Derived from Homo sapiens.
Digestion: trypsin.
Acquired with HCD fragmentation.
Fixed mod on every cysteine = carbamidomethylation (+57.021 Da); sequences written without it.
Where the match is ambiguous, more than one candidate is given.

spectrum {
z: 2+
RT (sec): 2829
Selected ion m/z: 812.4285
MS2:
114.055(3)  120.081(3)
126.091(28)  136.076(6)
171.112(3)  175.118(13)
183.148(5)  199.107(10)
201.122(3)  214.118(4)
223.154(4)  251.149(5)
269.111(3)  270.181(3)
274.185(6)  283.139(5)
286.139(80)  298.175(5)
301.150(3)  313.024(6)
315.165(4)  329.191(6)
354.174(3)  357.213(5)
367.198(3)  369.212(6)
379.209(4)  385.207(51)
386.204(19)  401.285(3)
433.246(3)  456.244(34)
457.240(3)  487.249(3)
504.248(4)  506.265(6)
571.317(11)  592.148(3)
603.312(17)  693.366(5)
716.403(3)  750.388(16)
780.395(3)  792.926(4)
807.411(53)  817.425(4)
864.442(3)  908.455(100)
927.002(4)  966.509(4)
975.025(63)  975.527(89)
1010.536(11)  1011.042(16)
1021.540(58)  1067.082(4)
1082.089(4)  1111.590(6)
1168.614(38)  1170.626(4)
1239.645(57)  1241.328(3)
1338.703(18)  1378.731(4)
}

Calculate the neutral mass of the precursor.
1622.842 Da, the result of (m/z minus 1.00728) times 2.

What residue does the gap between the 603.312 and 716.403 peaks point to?
The spacing of 113.091 matches leucine or isoleucine (L/I), whose residue mass is 113.084.

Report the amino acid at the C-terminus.
Arginine, i.e. R.

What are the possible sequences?
(+42.01)-DKVAFITGGGSGIGFR
Estimated probability: 99%

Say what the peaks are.
175.118 y1 | 379.209 y3 | 693.366 y7 | 750.388 y8 | 807.411 y9 | 908.455 y10 | 1021.540 y11 | 1168.614 y12 | 1239.645 y13 | 1338.703 y14 | 286.139 b2 | 385.207 b3 | 456.244 b4 | 603.312 b5 | 716.403 b6 | 269.111 b2-NH3 | 367.198 b3-H2O | 457.240 b9-H2O(2+) | 357.213 a3 | 171.112 internal-VA | 315.165 internal-GSGI | 433.246 internal-AFIT | 120.081 imm. F

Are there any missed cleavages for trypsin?
Missed cleavage count: 1; located after K2.

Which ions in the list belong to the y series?
y1, y3, y7, y8, y9, y10, y11, y12, y13 and y14.

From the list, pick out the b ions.
b2, b3, b4, b5 and b6.